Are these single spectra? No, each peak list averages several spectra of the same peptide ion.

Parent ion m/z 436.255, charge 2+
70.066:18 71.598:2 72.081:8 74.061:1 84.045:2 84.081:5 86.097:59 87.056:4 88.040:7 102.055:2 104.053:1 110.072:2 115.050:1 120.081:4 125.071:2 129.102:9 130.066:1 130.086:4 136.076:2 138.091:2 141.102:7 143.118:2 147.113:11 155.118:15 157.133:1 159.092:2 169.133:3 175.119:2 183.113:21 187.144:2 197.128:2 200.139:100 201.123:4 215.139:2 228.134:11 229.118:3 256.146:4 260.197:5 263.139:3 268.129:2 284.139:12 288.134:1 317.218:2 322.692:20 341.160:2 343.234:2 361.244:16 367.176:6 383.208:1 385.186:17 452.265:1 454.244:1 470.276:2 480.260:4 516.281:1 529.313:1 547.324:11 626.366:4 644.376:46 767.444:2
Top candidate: NLPWTLK
Posterior probability: 0.99
Calculated monoisotopic mass: 870.4963 Da | Backbone bonds with an ion: 5 of 6 | Protein's organism: Escherichia coli | Residues the ladder does not order: N1-L2
Ions assigned:
70.066 18 Imm-P
71.598 2 unassigned
72.081 8 unassigned
74.061 1 Imm-T
84.045 2 unassigned
84.081 5 Imm-K-NH3
86.097 59 Imm-L/I
87.056 4 a1
88.040 7 unassigned
102.055 2 unassigned
104.053 1 unassigned
110.072 2 unassigned
115.050 1 unassigned
120.081 4 unassigned
125.071 2 unassigned
129.102 9 y1-H2O
130.066 1 unassigned
130.086 4 y1-NH3
136.076 2 unassigned
138.091 2 unassigned
141.102 7 unassigned
143.118 2 unassigned
147.113 11 y1
155.118 15 unassigned
157.133 1 unassigned
159.092 2 Imm-W
169.133 3 unassigned
175.119 2 unassigned
183.113 21 unassigned
187.144 2 int. TL-CO
197.128 2 int. TL-H2O
200.139 100 a2
201.123 4 unassigned
215.139 2 int. TL
228.134 11 b2
229.118 3 unassigned
256.146 4 int. PW-CO
260.197 5 y2
263.139 3 unassigned
268.129 2 unassigned
284.139 12 int. PW
288.134 1 int. WT
317.218 2 unassigned
322.692 20 y5^2
341.160 2 unassigned
343.234 2 y3-H2O
361.244 16 y3
367.176 6 int. PWT-H2O
383.208 1 unassigned
385.186 17 int. PWT
452.265 1 unassigned
454.244 1 unassigned
470.276 2 unassigned
480.260 4 unassigned
516.281 1 unassigned
529.313 1 y4-H2O
547.324 11 y4
626.366 4 y5-H2O
644.376 46 y5
767.444 2 unassigned

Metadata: The material is from Escherichia coli. Spectra were acquired by HCD fragmentation.